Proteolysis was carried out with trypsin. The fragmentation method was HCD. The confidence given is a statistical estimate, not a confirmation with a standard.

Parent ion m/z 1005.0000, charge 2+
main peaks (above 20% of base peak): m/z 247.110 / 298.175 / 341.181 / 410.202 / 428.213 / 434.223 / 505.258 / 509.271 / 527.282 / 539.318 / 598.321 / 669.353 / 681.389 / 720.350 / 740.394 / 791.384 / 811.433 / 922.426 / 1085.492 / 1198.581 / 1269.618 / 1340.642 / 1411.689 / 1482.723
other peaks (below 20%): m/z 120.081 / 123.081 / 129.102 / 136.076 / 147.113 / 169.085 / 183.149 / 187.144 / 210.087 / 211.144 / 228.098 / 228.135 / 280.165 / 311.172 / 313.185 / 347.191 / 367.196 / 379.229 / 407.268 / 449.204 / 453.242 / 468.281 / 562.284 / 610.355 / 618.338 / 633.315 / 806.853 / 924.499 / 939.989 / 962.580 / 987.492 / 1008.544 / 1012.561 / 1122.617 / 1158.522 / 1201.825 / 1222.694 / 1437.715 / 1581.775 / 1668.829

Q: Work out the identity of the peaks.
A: 147.113 is y1+ +K | 347.191 is y3+ +AE | 434.223 is y4+ +S | 505.258 is y5+ +A | 633.315 is y6+ +Q | 720.350 is y7+ +S | 791.384 is y8+ +A | 922.426 is y9+ +M | 1085.492 is y10+ +Y | 1198.581 is y11+ +I | 1269.618 is y12+ +A | 1340.642 is y13+ +A | 1411.689 is y14+ +A | 1482.723 is y15+ +A | 1581.775 is y16+ +V | 1668.829 is y17+ +S | 939.989 is y19++ +PI | 228.098 is b2+ +[Carbamyl]-SP | 341.181 is b3+ +I | 428.213 is b4+ +S | 527.282 is b5+ +V | 598.321 is b6+ +A | 669.353 is b7+ +A | 740.394 is b8+ +A | 811.433 is b9+ +A | 924.499 is b10+ +I | 129.102 is y1-H2O+ | 210.087 is b2-H2O+ | 410.202 is b4-H2O+ | 509.271 is b5-H2O+ | 313.185 is a3+ | 183.149 is int. PI-CO | 211.144 is int. PI | 280.165 is int. PIS-H2O | 298.175 is int. PIS | 468.281 is int. PISVA | 539.318 is int. PISVAA | 136.076 is imm. Y

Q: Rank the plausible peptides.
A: [Carbamyl]-SPISVAAAAIYMASQASAEK (confidence 99%)

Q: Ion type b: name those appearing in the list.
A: b2, b3, b4, b5, b6, b7, b8, b9 and b10.

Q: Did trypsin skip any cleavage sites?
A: Zero missed sites.

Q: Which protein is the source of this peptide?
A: Transcription initiation factor IIB (GTF2B, Q00403), residues 249 to 268.